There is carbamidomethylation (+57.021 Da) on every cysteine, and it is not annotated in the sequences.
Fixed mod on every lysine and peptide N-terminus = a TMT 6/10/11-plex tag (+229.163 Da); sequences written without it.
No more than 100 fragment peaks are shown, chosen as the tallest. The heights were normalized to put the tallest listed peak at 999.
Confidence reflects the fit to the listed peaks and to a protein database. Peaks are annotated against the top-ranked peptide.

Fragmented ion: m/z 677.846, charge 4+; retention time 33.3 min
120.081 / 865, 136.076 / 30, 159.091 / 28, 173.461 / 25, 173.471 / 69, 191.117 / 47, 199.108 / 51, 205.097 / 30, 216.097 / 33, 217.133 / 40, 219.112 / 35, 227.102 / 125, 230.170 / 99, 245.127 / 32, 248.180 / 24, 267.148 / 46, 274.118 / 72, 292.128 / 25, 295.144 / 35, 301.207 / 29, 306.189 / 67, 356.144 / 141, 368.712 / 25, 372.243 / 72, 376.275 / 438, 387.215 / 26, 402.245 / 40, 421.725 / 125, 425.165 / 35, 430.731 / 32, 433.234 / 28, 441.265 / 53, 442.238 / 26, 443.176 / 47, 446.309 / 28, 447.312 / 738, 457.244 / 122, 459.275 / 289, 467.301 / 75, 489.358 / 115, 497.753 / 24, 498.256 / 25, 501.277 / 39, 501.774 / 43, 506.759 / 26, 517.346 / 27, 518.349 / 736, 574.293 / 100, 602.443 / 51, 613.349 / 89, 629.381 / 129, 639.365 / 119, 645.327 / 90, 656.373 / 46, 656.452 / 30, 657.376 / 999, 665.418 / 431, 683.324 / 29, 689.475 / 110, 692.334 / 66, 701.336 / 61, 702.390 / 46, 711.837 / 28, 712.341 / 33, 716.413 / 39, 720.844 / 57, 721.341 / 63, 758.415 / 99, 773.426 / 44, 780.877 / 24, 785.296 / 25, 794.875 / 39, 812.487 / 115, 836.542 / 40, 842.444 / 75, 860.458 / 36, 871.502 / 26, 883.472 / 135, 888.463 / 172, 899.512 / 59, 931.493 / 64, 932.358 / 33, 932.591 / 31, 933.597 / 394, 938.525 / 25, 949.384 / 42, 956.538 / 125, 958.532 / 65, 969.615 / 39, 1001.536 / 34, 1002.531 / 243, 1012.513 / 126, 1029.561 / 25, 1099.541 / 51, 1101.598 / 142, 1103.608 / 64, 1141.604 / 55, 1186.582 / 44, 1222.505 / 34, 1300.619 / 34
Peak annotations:
y1: 376.275
y2: 447.312
y3: 518.349
y4: 665.418
y5: 812.487
y6: 899.512
y7: 956.538
y8: 1103.608
b1: 301.207
b2: 372.243
b3: 459.275
b5: 657.376
b7: 883.472
b8: 1012.513
b9: 1099.541
b10: 1186.582
b11: 1300.619
y7-H2O: 938.525
b3-H2O: 441.265
b5-H2O: 639.365
a5: 629.381
FA-CO internal: 191.117
PT internal: 199.108
GF internal: 205.097
NT internal: 216.097
FA internal: 219.112
PE internal: 227.102
FF-CO internal: 267.148
FGS-H2O internal: 274.118
FGS internal: 292.128
FF internal: 295.144
PEE internal: 356.144
PEES internal: 443.176
immonium F: 120.081
intact tag: 230.170
Proposed peptide: AASPTPEESSNTGFFGSFFAAK
Confidence: very high, 99%
Elemental formula: C118[13C]8H184N26[15N]2O38
Backbone bonds with an ion: 17 of 21
Precursor neutral mass: 2707.355 Da
Order not shown by the fragments: P4-T5, P6-E7, T12-F14
Further peaks fit a co-eluting peptide: TELEASAAVPFSLLK (3+), giving y2 489.358, y3 602.443, y4 689.475, b4 702.390, b5 773.426, y5 836.542, b6 860.458, b7 931.493, y6 933.597, b8 1002.531, b9 1101.598

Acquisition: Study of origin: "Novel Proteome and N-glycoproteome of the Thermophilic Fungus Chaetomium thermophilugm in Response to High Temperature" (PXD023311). This one is from Thermochaetoides thermophila. Recorded for this sample: strain: CGMCC 3.17990; material: mycelium; medium: CCM medium; time: 3 days growth; temperature: 30, 50 and 55 °C mixed in one TMT set; fraction: 11. The proteins underwent trypsin digestion. For these measurements the instrument was Q Exactive Plus and fragmentation was done by HCD.